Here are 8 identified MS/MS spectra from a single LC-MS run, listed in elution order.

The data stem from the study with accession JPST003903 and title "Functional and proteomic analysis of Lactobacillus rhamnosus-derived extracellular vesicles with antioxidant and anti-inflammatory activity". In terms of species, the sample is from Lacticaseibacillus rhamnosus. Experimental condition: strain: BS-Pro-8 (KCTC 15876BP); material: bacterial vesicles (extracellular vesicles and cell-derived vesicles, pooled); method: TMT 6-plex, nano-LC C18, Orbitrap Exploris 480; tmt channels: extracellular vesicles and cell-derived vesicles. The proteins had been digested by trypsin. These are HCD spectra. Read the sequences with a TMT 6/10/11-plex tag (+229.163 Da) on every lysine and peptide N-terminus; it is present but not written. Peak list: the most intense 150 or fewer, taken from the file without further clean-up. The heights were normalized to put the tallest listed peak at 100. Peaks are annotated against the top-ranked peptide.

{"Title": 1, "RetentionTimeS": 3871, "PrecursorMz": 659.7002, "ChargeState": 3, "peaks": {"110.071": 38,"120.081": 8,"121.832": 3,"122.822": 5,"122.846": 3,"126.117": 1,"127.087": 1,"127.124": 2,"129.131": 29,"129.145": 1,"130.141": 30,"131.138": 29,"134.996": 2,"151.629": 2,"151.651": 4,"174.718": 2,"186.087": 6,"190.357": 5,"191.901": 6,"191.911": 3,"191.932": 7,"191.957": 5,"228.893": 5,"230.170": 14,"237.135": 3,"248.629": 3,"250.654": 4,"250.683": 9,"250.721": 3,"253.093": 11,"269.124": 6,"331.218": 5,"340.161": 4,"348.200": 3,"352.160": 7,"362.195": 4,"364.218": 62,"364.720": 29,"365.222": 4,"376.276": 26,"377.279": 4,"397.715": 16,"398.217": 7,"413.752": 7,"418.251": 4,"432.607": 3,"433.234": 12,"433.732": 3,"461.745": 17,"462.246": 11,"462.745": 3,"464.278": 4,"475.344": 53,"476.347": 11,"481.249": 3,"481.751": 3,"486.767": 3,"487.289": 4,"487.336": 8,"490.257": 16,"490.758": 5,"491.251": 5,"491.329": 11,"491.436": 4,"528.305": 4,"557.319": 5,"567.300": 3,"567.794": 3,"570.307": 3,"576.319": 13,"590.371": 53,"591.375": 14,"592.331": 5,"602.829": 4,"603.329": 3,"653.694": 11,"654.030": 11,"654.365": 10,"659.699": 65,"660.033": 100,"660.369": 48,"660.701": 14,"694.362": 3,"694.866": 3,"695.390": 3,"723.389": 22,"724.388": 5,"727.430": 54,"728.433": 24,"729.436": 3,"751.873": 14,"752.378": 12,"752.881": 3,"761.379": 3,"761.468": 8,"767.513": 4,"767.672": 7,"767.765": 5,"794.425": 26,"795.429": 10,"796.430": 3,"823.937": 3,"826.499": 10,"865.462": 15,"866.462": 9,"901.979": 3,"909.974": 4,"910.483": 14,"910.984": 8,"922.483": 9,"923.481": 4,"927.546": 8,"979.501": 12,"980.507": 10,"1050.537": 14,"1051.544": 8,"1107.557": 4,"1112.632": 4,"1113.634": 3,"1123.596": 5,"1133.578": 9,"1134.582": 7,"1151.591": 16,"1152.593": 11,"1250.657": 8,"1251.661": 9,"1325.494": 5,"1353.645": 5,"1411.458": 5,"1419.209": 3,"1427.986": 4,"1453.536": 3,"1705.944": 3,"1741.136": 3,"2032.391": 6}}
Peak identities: imm H 110.071, imm F 120.081, reporter ion 126.117, reporter ion 127.124, reporter ion 129.131, reporter ion 129.145, reporter ion 130.141, reporter ion 131.138, int. AGG 186.087, whole tag 230.170, int. VH 237.135, int. HD 253.093, b1 331.218, int. VHD 352.160, y4++ 364.218, y4++ iso1 364.720, y4++ iso2 365.222, y1 376.276, y1 iso1 377.279, y5++ 413.752, b2 418.251, y6++ 464.278, y2 475.344, y2 iso1 476.347, y8++ 528.305, b4 576.319, y3 590.371, y3 iso1 591.375, y10++ 592.331, prec-H2O+++ 653.694, prec-H2O+++ iso1 654.030, prec-H2O+++ iso2 654.365, prec+++ 659.699, prec+++ iso1 660.033, prec+++ iso2 660.369, prec+++ iso3 660.701, b13++ 694.362, b13++ iso1 694.866, a5 695.390, b5 723.389, b5 iso1 724.388, y4 727.430, y4 iso1 728.433, y4 iso2 729.436, b14++ 751.873, b14++ iso1 752.378, b14++ iso2 752.881, b6 794.425, b6 iso1 795.429, b6 iso2 796.430, y15++ 823.937, y5 826.499, b7 865.462, b7 iso1 866.462, b8 922.483, b8 iso1 923.481, y6 927.546, b9 979.501, b9 iso1 980.507, b10 1050.537, b10 iso1 1051.544, y9 1112.632, y9 iso1 1113.634, a11 1123.596, b11-H2O 1133.578, b11-H2O iso1 1134.582, b11 1151.591, b11 iso1 1152.593, b12 1250.657, b12 iso1 1251.661
Rank 1: TSTGFAAGGATVHDVK
Match probability: 99%
Chemical formula: C81[13C]8H143N21[15N]2O27
Precursor mass error: +2.8 ppm
Intensity explained: 76%

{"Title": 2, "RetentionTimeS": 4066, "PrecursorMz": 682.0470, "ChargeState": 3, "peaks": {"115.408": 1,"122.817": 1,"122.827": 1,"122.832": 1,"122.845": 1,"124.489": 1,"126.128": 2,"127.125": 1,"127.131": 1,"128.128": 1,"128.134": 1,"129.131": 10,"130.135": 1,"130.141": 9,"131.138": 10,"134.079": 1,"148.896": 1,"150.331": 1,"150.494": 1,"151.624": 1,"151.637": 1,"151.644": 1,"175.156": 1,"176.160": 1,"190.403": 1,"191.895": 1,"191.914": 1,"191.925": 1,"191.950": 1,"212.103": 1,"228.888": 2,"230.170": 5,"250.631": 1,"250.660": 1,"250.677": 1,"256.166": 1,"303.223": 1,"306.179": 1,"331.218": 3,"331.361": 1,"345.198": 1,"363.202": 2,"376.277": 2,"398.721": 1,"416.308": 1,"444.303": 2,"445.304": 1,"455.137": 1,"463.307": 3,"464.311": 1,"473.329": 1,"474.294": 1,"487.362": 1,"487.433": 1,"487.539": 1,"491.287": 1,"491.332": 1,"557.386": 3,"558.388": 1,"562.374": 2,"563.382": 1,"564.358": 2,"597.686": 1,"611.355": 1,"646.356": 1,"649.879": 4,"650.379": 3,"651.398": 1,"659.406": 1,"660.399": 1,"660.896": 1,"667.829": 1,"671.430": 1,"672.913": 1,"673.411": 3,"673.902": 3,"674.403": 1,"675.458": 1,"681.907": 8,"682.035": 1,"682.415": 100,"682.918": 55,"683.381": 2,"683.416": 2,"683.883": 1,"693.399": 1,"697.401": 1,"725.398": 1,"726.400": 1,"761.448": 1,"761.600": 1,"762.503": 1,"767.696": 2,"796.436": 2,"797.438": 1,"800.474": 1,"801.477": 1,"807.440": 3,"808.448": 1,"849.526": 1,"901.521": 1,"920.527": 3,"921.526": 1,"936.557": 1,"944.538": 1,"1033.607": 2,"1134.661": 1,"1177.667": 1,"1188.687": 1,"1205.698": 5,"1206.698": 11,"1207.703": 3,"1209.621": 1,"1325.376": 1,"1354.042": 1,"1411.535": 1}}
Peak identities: reporter ion 126.128, reporter ion 127.125, reporter ion 127.131, reporter ion 128.128, reporter ion 128.134, reporter ion 129.131, reporter ion 130.135, reporter ion 130.141, reporter ion 131.138, whole tag 230.170, b3++ 306.179, b4++ 363.202, y1 376.277, b5++ 398.721, y2 463.307, y2 iso1 464.311, b2 474.294, y3 562.374, y3 iso1 563.382, b3 611.355, y4 675.458, a4 697.401, b4 725.398, b4 iso1 726.400, b5 796.436, b5 iso1 797.438, y6 849.526, y7 936.557
Rank 1: MIHNAPNTSSSIVSK
Match probability: 99%
Chemical formula: C82[13C]8H152N22[15N]2O27S
Precursor mass error: +0.2 ppm
Intensity explained: 19%
Likely interfering peptide: TLINETSK/2 at m/z 682.41, with b2 444.303, b3 557.386, y3 564.358, b4 671.430, y4 693.399, b5 800.474, y5 807.440, b6 901.521, y6 920.527, y7 1033.607

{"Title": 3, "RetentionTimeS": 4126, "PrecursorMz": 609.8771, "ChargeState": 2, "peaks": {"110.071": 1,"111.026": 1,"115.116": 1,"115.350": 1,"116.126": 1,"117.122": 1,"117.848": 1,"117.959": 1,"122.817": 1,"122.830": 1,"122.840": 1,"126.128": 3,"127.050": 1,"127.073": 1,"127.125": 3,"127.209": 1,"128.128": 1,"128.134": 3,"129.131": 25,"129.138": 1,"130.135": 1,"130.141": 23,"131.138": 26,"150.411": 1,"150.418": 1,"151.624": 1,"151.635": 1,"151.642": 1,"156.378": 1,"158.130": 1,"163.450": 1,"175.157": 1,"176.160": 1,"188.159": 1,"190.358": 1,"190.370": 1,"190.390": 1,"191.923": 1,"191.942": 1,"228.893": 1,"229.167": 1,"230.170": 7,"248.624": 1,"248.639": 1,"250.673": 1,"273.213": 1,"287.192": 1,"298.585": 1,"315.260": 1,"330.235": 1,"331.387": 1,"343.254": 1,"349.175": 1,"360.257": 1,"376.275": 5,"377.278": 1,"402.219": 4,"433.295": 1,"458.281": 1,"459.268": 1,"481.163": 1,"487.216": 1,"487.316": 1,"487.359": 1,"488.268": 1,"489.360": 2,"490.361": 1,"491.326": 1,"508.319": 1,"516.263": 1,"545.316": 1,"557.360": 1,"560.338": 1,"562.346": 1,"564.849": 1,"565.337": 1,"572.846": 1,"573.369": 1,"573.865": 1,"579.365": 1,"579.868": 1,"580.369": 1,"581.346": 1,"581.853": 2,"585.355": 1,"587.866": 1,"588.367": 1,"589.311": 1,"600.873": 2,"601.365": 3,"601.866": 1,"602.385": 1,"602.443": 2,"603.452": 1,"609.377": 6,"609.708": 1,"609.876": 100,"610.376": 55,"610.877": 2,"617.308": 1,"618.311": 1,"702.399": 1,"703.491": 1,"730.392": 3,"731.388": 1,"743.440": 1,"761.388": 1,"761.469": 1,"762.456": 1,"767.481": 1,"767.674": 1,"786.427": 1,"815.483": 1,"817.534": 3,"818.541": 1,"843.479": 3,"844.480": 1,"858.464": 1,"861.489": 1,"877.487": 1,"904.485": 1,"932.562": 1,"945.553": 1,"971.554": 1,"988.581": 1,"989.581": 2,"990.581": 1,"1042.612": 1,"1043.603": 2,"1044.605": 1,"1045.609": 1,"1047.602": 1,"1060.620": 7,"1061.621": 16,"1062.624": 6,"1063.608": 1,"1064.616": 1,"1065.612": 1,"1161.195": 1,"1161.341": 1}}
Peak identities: reporter ion 126.128, reporter ion 127.125, reporter ion 128.128, reporter ion 128.134, reporter ion 129.131, reporter ion 129.138, reporter ion 130.135, reporter ion 130.141, reporter ion 131.138, whole tag 230.170, b1 287.192, y1 376.275, y1 iso1 377.278, b2 402.219, a3 488.268, y2 489.360, y2 iso1 490.361, b3 516.263, a4 589.311, prec-H2O++ 600.873, prec-NH3++ 601.365, prec-NH3++ iso1 601.866, y3 602.443, y3 iso1 603.452, prec++ 609.876, prec++ iso1 610.376, prec++ iso2 610.877, b4 617.308, b4 iso1 618.311, a5 702.399, y4 703.491, b5 730.392, a6 815.483, y5 817.534, y5 iso1 818.541, b6 843.479, b6 iso1 844.480, y6 932.562
Rank 1: GDNTLLK
Match probability: 99%
Chemical formula: C48[13C]8H97N11[15N]2O16
Precursor mass error: +0.9 ppm
Intensity explained: 75%

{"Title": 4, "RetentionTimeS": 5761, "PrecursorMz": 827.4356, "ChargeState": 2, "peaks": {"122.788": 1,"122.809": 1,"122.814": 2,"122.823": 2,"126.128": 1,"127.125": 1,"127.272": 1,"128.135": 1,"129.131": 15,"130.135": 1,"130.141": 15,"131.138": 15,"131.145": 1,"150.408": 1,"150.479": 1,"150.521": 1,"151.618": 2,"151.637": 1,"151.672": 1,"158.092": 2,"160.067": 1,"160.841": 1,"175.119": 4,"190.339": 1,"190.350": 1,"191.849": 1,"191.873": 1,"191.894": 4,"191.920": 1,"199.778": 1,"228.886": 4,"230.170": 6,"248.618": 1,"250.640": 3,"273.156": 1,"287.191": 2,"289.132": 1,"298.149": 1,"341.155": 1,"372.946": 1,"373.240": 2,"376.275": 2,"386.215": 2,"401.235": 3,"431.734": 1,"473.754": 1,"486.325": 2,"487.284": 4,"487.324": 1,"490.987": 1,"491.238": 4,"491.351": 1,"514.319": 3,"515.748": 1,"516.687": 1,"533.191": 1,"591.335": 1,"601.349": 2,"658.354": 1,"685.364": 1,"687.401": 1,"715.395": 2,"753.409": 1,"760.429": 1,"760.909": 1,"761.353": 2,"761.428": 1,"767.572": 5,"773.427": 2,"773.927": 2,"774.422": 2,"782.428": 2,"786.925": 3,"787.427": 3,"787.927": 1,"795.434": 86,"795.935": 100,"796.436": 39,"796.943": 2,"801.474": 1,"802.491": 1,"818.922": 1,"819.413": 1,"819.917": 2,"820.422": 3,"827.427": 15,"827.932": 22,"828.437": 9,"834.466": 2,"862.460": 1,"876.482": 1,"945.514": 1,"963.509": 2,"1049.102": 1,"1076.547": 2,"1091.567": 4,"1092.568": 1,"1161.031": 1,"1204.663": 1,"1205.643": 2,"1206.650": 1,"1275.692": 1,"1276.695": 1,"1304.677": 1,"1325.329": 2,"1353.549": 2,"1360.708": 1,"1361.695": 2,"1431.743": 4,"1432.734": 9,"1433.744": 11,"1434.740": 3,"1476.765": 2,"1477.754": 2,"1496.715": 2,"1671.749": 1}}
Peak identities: reporter ion 126.128, reporter ion 127.125, reporter ion 128.135, reporter ion 129.131, reporter ion 130.135, reporter ion 130.141, reporter ion 131.138, reporter ion 131.145, y1-NH3 158.092, y1 175.119, whole tag 230.170, b1 287.191, a2 373.240, y4-CH4SO 386.215, b2 401.235, a3 486.325, a3 iso1 487.324, b3 514.319, b4 601.349, a5 687.401, b5 715.395, prec-CH4SO++ 795.434, prec-CH4SO++ iso1 795.935, prec-CH4SO++ iso2 796.436, prec-CH4SO++ iso3 796.943, prec-NH3++ 818.922, a6 834.466, b6 862.460, b7 963.509, y10-CH4SO 1076.547, b8 1091.567, b8 iso1 1092.568, b9 1204.663, b10 1275.692, b10 iso1 1276.695
Rank 1: GNISNFTQLAGM[Oxidation]R
Match probability: 90%
Chemical formula: C67[13C]4H117N20[15N]O22S
Precursor mass error: +3.6 ppm
Intensity explained: 63%

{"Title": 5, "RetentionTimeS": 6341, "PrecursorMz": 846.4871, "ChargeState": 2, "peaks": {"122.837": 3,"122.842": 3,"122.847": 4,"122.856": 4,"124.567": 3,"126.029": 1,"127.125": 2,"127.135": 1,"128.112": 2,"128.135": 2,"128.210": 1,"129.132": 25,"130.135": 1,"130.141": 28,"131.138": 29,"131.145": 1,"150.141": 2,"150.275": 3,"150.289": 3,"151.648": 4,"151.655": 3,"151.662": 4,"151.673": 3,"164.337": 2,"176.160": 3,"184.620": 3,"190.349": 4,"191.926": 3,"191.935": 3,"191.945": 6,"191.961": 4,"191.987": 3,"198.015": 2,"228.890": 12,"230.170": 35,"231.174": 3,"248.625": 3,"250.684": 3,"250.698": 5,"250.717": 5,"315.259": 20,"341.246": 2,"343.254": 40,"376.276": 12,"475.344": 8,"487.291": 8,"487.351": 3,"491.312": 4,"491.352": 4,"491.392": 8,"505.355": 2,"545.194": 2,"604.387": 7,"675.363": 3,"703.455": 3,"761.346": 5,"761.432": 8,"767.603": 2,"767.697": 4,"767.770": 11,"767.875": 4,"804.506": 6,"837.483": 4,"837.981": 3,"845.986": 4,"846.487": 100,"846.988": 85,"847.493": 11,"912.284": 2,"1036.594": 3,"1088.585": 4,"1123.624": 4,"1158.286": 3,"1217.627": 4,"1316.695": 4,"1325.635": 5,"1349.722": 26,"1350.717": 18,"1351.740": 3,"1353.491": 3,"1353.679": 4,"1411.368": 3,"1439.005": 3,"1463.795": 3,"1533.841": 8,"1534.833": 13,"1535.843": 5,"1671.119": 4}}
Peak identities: reporter ion 127.125, reporter ion 127.135, reporter ion 128.135, reporter ion 129.132, reporter ion 130.135, reporter ion 130.141, reporter ion 131.138, reporter ion 131.145, whole tag 230.170, whole tag iso1 231.174, a1 315.259, b1 343.254, y1 376.276, y2 475.344, y3 604.387, y10++ 675.363, y4 703.455, y5 804.506, prec-H2O++ 837.483, prec-H2O++ iso1 837.981, prec++ 846.487, prec++ iso1 846.988, prec++ iso2 847.493, y7 1036.594, b8 1088.585, y8 1123.624, b9 1217.627, b10 1316.695, y10 1349.722, y10 iso1 1350.717
Rank 1: LPESTMTVEVK
Match probability: 99%
Chemical formula: C69[13C]8H132N14[15N]2O23S
Precursor mass error: +0.9 ppm
Intensity explained: 68%

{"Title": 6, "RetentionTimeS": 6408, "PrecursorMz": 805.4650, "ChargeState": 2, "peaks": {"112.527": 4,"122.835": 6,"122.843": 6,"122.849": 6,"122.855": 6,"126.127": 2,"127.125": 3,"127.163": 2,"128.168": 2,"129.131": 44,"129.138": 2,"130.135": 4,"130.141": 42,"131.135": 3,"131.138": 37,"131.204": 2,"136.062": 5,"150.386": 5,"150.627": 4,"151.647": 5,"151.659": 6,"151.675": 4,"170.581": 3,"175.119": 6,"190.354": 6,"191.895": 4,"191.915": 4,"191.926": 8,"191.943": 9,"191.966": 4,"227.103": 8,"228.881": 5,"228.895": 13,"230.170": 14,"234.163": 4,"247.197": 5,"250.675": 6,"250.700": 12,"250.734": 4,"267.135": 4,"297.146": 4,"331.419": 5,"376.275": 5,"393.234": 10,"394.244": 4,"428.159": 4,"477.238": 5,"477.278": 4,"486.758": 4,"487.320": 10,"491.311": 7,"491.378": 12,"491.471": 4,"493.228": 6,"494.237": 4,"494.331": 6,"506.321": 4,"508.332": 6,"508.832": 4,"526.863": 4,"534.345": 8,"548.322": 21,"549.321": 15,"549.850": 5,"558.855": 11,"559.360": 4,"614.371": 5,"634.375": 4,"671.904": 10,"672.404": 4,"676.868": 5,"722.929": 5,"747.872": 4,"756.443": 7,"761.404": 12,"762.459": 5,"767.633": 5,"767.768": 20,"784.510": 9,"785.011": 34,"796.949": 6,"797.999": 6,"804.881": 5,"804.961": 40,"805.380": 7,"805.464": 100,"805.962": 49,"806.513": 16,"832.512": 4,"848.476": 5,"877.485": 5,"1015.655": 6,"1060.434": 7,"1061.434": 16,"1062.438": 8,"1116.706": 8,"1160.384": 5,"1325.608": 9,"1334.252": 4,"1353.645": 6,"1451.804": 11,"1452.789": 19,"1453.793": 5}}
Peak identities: reporter ion 126.127, reporter ion 127.125, reporter ion 129.131, reporter ion 129.138, reporter ion 130.135, reporter ion 130.141, reporter ion 131.135, reporter ion 131.138, whole tag 230.170, y1 376.275, b1 393.234, b2 506.321, y3 534.345, b3 634.375, y5 762.459, prec-NH3++ 796.949, prec++ 805.464, prec++ iso1 805.962, b5 848.476, y6 877.485
Rank 1: YIQVDIDASK
Match probability: 90%
Chemical formula: C67[13C]8H122N14[15N]2O22
Precursor mass error: +1.6 ppm
Intensity explained: 36%

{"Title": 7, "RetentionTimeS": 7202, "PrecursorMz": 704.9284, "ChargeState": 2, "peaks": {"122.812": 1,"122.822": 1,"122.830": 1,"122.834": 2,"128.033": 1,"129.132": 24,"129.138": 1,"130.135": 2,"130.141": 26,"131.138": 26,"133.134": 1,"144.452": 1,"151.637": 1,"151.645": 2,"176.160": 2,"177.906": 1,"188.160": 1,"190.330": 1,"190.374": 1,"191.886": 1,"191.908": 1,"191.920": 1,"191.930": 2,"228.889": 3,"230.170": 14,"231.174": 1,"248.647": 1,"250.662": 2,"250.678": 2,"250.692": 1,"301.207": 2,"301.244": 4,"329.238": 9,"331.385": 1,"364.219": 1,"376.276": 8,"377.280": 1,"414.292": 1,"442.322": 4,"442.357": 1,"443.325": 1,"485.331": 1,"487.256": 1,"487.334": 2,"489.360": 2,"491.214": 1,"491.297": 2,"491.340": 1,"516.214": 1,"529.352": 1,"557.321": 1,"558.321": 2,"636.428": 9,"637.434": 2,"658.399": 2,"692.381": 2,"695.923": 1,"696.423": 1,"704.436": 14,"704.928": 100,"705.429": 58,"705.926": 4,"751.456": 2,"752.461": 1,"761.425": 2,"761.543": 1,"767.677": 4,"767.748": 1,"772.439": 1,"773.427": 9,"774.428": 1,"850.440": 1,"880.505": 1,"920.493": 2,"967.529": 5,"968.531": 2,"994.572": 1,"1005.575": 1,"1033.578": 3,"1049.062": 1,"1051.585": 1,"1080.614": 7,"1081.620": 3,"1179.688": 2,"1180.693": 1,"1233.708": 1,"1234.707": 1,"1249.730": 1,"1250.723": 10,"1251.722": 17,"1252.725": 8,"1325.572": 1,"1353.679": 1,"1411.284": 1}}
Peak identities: reporter ion 129.132, reporter ion 129.138, reporter ion 130.135, reporter ion 130.141, reporter ion 131.138, whole tag 230.170, whole tag iso1 231.174, a1 301.244, b1 329.238, y1 376.276, y1 iso1 377.280, b2 442.322, b2 iso1 443.325, y2 489.360, b3 529.352, y3 636.428, y3 iso1 637.434, b4 658.399, prec-H2O++ 695.923, prec-H2O++ iso1 696.423, prec++ 704.928, prec++ iso1 705.429, prec++ iso2 705.926, y4 751.456, y4 iso1 752.461, b5 773.427, b5 iso1 774.428, y5 880.505, b6 920.493, y6 967.529, y6 iso1 968.531, a7 1005.575, b7 1033.578, y7 1080.614, y7 iso1 1081.620
Rank 1: VISEDFLK
Match probability: 99%
Chemical formula: C60[13C]8H111N11[15N]2O18
Precursor mass error: +3.1 ppm
Intensity explained: 74%

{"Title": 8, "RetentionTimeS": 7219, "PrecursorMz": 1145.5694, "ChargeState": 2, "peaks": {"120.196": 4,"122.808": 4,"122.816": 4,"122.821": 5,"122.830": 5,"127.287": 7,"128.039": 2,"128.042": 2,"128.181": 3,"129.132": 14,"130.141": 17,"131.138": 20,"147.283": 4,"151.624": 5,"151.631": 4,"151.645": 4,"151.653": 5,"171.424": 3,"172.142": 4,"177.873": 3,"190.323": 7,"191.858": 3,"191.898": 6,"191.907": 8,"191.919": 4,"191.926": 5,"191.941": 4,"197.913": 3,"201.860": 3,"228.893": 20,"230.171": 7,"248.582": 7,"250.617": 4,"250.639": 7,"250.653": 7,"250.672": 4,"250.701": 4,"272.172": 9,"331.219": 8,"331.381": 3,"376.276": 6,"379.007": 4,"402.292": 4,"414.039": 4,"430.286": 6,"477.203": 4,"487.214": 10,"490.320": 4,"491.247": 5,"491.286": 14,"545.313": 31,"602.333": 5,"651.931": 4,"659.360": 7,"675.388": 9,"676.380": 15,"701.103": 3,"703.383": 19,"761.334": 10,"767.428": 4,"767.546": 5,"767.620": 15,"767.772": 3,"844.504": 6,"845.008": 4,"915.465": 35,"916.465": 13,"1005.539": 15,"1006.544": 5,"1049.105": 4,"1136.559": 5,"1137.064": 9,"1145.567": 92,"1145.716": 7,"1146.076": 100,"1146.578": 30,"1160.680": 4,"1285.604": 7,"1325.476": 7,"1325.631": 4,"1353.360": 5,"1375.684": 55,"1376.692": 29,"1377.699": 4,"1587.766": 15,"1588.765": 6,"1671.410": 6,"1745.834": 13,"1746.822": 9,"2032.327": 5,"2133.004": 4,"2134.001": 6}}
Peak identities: reporter ion 129.132, reporter ion 130.141, reporter ion 131.138, whole tag 230.171, y2 272.172, b1 331.219, a2 402.292, b2 430.286, b3 545.313, b4 602.333, a5 675.388, y6 676.380, b5 703.383, b7 915.465, b7 iso1 916.465, y9 1005.539, y9 iso1 1006.544, prec-H2O++ 1136.559, prec-NH3++ 1137.064, prec++ 1145.567, prec++ iso1 1146.076, prec++ iso2 1146.578, b11 1285.604, y13 1375.684, y13 iso1 1376.692, y13 iso2 1377.699, y15 1587.766, y15 iso1 1588.765, y17 1745.834
Rank 1: TVDGTPDPSADSIEGSFIPR
Match probability: 90%
Chemical formula: C96[13C]4H157N24[15N]O36
Precursor mass error: -3.7 ppm
Intensity explained: 64%